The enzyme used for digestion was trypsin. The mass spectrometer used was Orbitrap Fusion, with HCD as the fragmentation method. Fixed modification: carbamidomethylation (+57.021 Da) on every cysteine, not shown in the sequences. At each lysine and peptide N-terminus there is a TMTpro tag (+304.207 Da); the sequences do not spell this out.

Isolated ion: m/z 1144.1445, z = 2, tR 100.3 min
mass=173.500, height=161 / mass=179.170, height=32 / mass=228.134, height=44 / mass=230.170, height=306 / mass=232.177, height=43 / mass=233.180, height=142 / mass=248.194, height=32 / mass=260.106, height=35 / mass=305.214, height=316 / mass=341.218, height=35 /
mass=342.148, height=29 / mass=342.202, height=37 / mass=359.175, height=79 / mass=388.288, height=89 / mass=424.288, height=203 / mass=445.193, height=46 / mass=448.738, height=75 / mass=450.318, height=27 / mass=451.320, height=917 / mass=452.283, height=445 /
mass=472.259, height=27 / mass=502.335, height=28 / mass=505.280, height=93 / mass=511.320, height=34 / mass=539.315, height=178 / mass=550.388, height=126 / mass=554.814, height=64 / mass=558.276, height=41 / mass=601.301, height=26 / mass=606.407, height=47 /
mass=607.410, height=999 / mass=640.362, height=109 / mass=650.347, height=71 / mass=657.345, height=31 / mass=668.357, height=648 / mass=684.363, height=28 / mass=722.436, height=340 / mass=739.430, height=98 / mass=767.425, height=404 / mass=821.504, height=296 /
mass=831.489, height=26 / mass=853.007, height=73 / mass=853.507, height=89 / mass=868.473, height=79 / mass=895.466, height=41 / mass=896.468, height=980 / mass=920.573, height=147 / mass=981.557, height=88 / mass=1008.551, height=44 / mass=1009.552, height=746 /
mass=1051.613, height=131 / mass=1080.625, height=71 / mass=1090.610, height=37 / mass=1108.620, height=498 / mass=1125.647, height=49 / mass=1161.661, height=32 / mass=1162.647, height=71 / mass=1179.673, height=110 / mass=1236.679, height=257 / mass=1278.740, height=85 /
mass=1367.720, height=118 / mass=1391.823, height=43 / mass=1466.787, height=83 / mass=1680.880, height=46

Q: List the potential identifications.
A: FSEVELVQMVVDGVK
Match probability: 99%

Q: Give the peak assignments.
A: 451.32 y1, 550.39 y2, 607.41 y3, 722.44 y4, 821.50 y5, 920.57 y6, 1051.61 y7, 1179.67 y8, 1278.74 y9, 1391.82 y10, 452.28 b1, 539.32 b2, 668.36 b3, 767.43 b4, 896.47 b5, 1009.55 b6, 1108.62 b7, 1236.68 b8, 1367.72 b9, 1466.79 b10, 1680.88 b12, 1161.66 y8-H2O, 1162.65 y8-NH3, 650.35 b3-H2O, 1090.61 b7-H2O, 424.29 a1, 511.32 a2, 640.36 a3, 739.43 a4, 868.47 a5, 981.56 a6, 1080.63 a7, 228.13 int(VQ), 260.11 int(QM), 341.22 int(LVQ), 342.20 int(VEL), 359.18 int(VQM), 445.19 int(SEVE), 472.26 int(LVQM), 305.21 cleaved tag

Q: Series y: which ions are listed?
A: y1, y2, y3, y4, y5, y6, y7, y8, y9 and y10.

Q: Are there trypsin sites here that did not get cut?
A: No site was missed.